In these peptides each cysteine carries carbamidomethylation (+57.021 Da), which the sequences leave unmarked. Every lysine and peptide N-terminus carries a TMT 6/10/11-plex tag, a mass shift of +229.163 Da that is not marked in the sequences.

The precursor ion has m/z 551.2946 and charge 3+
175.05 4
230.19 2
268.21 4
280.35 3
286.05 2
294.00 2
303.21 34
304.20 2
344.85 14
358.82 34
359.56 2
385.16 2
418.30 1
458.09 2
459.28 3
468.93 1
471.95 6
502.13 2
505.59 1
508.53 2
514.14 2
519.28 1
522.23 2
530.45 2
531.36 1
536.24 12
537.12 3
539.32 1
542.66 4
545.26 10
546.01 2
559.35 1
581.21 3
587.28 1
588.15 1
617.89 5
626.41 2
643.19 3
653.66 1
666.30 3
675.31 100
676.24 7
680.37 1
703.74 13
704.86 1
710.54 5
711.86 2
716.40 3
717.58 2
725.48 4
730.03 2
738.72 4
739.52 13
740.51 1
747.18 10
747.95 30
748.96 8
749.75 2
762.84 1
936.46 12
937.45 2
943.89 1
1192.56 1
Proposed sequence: KEPEEYN(deam)GAR
Confidence: secure
Modifications: deamidation on N7
Elemental formula: C66[13C]8H116N16[15N]2O24
Precursor error: +0.0 ppm
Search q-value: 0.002
Measured neutral mass: 1650.862 Da
Residues the ladder does not order: K1-E2, P3-E4
Fragment assignments:
b7 2+: 675.31
y3: 303.21
b2 2+: 358.82
b8 2+: 703.74
b9 2+: 739.52
y8: 936.46
b5 2+: 536.24
p-H2O 3+: 545.26
b4 2+: 471.95
b6 2+: 617.89
y1: 175.05
y5: 581.21
b2: 716.40
b7-H2O 2+: 666.30
y8 13C: 937.45
b2 13C: 717.58
y3-NH3: 286.05

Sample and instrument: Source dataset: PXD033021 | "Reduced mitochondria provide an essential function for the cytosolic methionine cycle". Derived from Paratrimastix pyriformis. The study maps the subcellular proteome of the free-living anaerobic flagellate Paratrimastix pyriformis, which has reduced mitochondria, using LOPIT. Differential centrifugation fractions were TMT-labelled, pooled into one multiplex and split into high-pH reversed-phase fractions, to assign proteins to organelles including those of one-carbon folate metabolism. Sample details: material: cells; tmt channels: differential centrifugation subcellular fractions (LOPIT). Proteins were cut into peptides with trypsin. MS instrument: Orbitrap Fusion | fragmentation: CID. Low-resolution MS/MS; allow 0.5 m/z on fragment masses.